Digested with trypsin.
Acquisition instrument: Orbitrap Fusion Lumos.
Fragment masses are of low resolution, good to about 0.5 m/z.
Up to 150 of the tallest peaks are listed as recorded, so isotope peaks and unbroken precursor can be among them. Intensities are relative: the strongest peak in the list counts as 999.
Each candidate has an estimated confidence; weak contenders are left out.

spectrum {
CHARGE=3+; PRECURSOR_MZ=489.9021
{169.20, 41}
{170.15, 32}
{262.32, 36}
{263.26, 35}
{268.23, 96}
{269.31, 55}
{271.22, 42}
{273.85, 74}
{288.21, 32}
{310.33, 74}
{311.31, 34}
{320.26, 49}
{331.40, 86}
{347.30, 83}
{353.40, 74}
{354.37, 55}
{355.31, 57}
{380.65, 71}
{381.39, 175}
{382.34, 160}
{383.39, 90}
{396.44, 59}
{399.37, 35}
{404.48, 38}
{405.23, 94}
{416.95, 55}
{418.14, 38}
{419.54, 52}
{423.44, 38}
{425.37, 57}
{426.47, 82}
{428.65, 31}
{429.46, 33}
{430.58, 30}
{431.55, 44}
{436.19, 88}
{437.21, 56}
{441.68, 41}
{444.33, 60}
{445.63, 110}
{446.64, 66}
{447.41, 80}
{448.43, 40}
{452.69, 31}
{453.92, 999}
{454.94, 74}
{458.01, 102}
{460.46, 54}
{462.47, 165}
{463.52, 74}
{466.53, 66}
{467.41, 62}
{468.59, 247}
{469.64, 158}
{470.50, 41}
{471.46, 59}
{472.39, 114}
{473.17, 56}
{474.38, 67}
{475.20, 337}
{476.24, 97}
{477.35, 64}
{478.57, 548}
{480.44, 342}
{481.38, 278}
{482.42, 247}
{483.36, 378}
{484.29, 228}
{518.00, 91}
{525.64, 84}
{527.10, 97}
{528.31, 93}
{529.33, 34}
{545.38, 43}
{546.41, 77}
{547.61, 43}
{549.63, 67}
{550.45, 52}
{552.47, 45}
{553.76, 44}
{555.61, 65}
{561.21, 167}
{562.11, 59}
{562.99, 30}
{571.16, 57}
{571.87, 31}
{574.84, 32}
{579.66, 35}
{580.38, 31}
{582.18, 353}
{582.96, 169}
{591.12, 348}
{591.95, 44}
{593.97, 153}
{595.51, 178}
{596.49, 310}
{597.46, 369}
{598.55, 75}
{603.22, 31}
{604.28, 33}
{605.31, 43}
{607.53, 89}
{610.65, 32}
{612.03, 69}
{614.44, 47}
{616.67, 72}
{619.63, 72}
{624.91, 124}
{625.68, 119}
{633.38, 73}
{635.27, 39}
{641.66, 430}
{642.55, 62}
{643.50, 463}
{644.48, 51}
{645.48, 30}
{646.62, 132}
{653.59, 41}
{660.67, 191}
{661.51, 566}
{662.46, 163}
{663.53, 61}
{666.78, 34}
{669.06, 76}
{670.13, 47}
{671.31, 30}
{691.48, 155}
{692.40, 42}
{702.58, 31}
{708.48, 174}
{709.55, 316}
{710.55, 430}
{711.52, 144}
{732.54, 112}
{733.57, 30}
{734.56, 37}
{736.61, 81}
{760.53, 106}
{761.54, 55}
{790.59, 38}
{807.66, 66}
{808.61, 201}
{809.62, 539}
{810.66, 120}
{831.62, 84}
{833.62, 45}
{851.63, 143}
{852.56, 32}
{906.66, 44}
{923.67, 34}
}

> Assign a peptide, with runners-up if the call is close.
WTQEYVDVHYK - near certain, 99%

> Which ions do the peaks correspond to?
447.41 -> y3 | 331.40 -> y5++ | 760.53 -> y6 | 462.47 -> y7++ | 591.12 -> y9++ | 641.66 -> y10++ | 288.21 -> b2 | 708.48 -> b5 | 527.10 -> y8++ or b4-H2O | 661.51 -> b10++ or y5 | 761.54 -> y6 13C

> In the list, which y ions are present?
y3, y5, y6, y7, y9 and y10.

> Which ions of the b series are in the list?
b2 and b5.

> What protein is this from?
Lipoxygenase (LOX1, D8SAV0), residues 638 to 648 (other genes whose proteins hold it: 2).